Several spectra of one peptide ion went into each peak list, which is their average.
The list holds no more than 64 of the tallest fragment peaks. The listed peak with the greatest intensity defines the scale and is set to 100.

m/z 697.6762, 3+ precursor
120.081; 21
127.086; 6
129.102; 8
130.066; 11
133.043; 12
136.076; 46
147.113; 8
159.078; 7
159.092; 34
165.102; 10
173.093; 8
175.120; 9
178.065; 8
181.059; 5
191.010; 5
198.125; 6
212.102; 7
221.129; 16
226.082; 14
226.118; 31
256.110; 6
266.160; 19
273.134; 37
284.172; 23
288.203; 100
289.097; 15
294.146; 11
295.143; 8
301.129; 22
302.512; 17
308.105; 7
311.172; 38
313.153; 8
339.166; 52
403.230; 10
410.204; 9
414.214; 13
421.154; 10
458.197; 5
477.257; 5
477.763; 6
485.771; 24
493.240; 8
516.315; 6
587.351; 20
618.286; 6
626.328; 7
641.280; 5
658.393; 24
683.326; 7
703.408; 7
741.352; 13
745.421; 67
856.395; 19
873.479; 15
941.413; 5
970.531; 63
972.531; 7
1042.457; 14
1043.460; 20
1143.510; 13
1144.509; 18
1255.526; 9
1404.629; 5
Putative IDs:
1) NWIDKEEY(+43.01)PQSAAIDLR: confident
PTMs: carbamylation on Y8 | Formula: C92H139N25O31 | Calculated monoisotopic mass: 2090.0069 Da | Matched intensity: 52% | Bonds covered: 11 of 16
Annotated peaks: y2 (288.203); y7 (745.421); y9 (970.531); Y immonium (136.076); a2 (273.134); W immonium (159.092); int PQ (226.118); y9^2 (485.771); y6 (658.393); b2 (301.129); y5 (587.351); y8 (873.479); b3 (414.214); y3 (403.230); y1 (175.120); int PQS-18 (295.143); int PQS (313.153); int SA (159.078); y4 (516.315); int PQ-28 (198.125); y9-17^2 13C (477.763); y9-17^2 (477.257)

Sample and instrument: The biological source of the sample is Escherichia coli. Acquired with HCD fragmentation.